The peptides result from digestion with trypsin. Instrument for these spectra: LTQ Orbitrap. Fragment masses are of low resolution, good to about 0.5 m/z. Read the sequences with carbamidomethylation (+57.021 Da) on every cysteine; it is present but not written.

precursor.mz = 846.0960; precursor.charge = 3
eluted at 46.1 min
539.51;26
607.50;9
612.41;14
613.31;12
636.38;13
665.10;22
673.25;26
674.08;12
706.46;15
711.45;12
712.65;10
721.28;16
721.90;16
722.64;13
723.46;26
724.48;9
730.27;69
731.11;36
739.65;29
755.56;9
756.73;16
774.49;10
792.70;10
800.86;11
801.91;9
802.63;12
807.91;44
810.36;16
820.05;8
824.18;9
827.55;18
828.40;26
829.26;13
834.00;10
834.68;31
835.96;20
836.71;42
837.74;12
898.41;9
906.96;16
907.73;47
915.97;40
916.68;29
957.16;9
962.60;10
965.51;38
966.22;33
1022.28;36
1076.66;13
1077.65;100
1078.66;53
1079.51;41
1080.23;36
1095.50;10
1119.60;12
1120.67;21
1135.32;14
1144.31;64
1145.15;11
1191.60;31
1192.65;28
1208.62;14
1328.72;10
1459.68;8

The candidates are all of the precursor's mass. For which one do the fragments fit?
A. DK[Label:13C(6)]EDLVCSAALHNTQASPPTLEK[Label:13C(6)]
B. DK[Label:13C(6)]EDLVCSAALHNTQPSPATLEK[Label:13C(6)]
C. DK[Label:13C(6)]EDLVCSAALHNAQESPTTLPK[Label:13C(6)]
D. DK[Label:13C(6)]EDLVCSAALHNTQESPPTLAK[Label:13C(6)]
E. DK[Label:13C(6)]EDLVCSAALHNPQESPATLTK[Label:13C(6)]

Answer E: DK[Label:13C(6)]EDLVCSAALHNPQESPATLTK[Label:13C(6)]. Matched b and y ions stand at 22 for A, 22 for B, 22 for C, 22 for D and 24 for E.

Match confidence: 99%
Assignments: 636.38 [y6]; 723.46 [y7]; 1077.65 [y10]; 1191.60 [y11]; 1328.72 [y12]; 792.70 [y15^2]; 835.96 [y16^2]; 915.97 [y17^2]; 965.51 [y18^2]; 1022.28 [y19^2]; 1144.31 [y21^2]; 807.91 [y22^3]; 607.50 [b5]; 1095.50 [b10]; 1208.62 [b11]; 673.25 [b12^2]; 1459.68 [b13]; 730.27 [b13^2]; 907.73 [b16^2]; 962.60 [y9-H2O]; 834.00 [b15-H2O^2]; 1076.66 [b20-H2O^2]; 539.51 [y5 or y10^2]; 706.46 [b6 or y7-NH3]; 721.28 [y13^2 or b13-H2O^2]; 724.48 [y7 iso1]; 1078.66 [y10 iso1]